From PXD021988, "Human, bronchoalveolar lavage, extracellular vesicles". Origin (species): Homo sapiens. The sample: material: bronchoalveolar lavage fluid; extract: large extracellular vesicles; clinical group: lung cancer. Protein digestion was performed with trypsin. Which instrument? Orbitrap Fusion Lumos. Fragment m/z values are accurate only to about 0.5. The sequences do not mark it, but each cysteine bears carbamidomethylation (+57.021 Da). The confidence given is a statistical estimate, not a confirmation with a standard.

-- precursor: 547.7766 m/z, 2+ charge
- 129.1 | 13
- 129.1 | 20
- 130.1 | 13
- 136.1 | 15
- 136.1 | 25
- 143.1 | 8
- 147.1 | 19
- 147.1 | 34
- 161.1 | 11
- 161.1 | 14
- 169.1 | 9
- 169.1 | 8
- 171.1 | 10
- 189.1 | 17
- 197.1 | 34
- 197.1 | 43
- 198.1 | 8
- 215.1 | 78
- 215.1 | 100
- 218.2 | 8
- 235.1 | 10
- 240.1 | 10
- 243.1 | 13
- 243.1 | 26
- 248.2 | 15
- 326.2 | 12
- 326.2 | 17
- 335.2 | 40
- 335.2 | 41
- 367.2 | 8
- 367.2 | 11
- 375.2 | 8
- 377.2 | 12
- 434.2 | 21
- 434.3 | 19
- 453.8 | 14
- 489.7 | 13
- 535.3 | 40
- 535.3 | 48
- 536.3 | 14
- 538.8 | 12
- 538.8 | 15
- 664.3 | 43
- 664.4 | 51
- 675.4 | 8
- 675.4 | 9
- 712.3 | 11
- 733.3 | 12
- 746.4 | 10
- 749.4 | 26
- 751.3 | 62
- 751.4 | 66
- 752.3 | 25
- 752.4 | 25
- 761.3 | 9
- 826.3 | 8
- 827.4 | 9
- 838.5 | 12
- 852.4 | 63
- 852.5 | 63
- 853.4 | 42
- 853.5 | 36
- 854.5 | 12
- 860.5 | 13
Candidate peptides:
#1 ELTSETVSTK	90%
Modifications: none
Elemental formula: C45H79N11O20
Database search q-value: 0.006
Organism: Homo sapiens
Order not shown by the fragments: E1-L2
Marked peaks: 129.1 y(1)-H2O | 147.1 y(1) | 215.1 a(2) | 243.1 b(2) | 248.2 y(2) | 326.2 b(3)-H2O | 335.2 y(3) | 367.2 y(7)-H2O++ | 434.2 y(4) | 535.3 y(5) | 536.3 y(5) iso1 | 538.8 prec-H2O++ | 664.4 y(6) | 733.3 y(7)-H2O | 751.4 y(7) | 752.3 y(7) iso1 | 852.4 y(8)